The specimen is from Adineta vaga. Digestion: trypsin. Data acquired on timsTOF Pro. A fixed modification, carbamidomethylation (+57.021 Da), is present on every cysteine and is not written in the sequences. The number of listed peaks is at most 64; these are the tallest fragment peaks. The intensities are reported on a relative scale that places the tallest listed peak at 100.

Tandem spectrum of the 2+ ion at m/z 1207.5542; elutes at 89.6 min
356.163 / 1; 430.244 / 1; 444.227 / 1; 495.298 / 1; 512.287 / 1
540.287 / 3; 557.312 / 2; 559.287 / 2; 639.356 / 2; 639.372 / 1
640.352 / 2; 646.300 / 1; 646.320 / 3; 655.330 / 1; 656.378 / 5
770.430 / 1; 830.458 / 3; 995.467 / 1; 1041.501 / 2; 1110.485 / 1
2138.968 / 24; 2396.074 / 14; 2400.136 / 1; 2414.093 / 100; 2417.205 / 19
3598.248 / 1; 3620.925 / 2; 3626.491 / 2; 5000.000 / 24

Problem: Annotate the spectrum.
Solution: b3-NH3 = 356.163; y3 = 430.244; b4 = 444.227; b5-NH3 = 540.287; b5 = 557.312; y4 = 559.287; b6-NH3 = 639.356; y5 = 646.320; b6 = 656.378; b7 = 770.430; y7 = 995.467; y8 = 1110.485; y17 = 2138.968; prec = 2414.093

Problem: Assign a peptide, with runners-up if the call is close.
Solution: QFPALVNCCTIDWYSEWPK (confidence 0.99)

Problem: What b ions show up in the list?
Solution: b4, b5, b6 and b7.

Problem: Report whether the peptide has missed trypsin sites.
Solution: No site was missed.

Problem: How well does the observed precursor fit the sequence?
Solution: Computed m/z 1207.5508, giving +2.8 ppm error.